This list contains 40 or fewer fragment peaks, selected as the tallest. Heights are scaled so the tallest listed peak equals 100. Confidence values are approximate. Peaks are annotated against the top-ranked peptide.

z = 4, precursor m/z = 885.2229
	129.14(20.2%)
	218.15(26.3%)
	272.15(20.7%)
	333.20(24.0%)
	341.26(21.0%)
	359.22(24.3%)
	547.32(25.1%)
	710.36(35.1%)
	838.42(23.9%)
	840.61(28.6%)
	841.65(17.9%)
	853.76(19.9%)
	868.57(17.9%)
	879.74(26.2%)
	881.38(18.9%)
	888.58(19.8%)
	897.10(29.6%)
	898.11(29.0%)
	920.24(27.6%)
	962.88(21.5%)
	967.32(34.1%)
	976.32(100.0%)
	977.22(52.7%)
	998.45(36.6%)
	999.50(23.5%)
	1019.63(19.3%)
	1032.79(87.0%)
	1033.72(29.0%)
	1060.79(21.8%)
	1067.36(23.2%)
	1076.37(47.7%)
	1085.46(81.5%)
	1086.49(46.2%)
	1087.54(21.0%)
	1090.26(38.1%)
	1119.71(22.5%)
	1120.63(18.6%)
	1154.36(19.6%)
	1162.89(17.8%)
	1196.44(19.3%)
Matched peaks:
  218.15 y2 +AK
  333.20 y3 +D
  547.32 y5 +TL
  710.36 y6 +Y
  838.42 y7 +Q
  998.45 y8 +C(cam)
  1085.46 y9 +S
  1060.79 y29(3+)
  272.15 b3 +TGI
  359.22 b4 +S
  976.32 b19(2+)
  1032.79 b20(2+) +I
  1076.37 b21(2+) +S
  129.14 y1-H2O
  1196.44 y10-NH3
  341.26 b4-H2O
  1154.36 b23-H2O(2+)
  967.32 b19-H2O(2+) or y26(3+)
  999.50 y8 iso1
  1086.49 y9 iso1
Sequences that fit:
  TGISPLALIKGMTRPLSTLISSSQSC(cam)QYTLDAK | firm
PTMs: carbamidomethylation on C26; Elemental formula: C153H261N41O50S2; Explained intensity: 60%; Organism: Homo sapiens; Neutral mass: 3536.862 Da

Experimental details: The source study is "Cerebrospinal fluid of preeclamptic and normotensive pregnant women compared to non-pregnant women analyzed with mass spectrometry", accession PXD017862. Sample species: Homo sapiens. Experimental condition: material: cerebrospinal fluid; clinical group: preeclampsia. Proteins were cut into peptides with trypsin. The spectra were recorded on Orbitrap Fusion Lumos. The fragment scans are low resolution (about ±0.5 m/z).